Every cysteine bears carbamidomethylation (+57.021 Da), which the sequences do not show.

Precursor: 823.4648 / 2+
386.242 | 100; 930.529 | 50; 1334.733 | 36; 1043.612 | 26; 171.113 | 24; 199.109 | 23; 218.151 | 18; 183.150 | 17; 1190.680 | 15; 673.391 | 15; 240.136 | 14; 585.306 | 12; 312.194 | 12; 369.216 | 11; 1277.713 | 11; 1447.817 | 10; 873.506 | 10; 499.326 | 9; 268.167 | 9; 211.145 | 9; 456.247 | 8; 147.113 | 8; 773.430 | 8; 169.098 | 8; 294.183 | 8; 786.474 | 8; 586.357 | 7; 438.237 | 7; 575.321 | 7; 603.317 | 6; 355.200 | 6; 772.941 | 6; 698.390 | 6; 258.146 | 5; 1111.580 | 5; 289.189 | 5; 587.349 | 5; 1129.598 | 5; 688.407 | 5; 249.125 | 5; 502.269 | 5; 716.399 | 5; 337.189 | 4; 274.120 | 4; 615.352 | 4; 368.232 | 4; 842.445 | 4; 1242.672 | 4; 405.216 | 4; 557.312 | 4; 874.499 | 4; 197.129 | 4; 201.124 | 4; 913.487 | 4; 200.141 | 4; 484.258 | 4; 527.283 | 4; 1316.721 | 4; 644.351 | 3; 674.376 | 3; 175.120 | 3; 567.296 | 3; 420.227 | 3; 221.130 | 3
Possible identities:
#1 TPIGSFLGSLSSLPAAK - 99%
PTMs: none
Formula: C75H124N18O23
Calculated monoisotopic mass: 1644.9087 Da
Precursor error: +3.9 ppm
Matched intensity: 90%
Backbone bonds with an ion: 16 of 16
Protein: Acetyl-CoA acetyltransferase, mitochondrial (ACAT1, A0A6J2BVS6)
Position in protein: 50-66
Stretches of unproven order: none
Fragment annotation: y4 at 386.242 | y10 at 930.529 | y14 at 1334.733 | y11 at 1043.612 | a2 at 171.113 | b2 at 199.109 | y2 at 218.151 | int PI-CO at 183.150 | y12 at 1190.680 | y7 at 673.391 | int PAA at 240.136 | b6-H2O at 585.306 | b3 at 312.194 | b4 at 369.216 | y13 at 1277.713 | y15 at 1447.817 | y9 at 873.506 | y5 at 499.326 | int PIG at 268.167 | int PI at 211.145 | b5 at 456.247 | y1 at 147.113 | b8 at 773.430 | int PA at 169.098 | b3-H2O at 294.183 | y8 at 786.474 | y6 at 586.357 | b5-H2O at 438.237 | a6 at 575.321 | b6 at 603.317 | int PIGS at 355.200 | y16++ at 772.941 | b7-H2O at 698.390 | int IGS at 258.146 | y3 at 289.189 | b12-H2O at 1129.598 | a7 at 688.407 | int PIGSF at 502.269 | b7 at 716.399 | int PIGSFL at 615.352 | y4-H2O at 368.232 | b9-H2O at 842.445 | b13-H2O at 1242.672 | int IGSF at 405.216 | y2-NH3 at 201.124 | y2-H2O at 200.141 | y14-H2O at 1316.721

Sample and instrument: The sample was sourced from Zalophus californianus. Sample conditions: material: cerebrospinal fluid; setting: stranded animals in rehabilitation, collected post-mortem. Proteins were digested with trypsin. Which instrument? Orbitrap Fusion Lumos.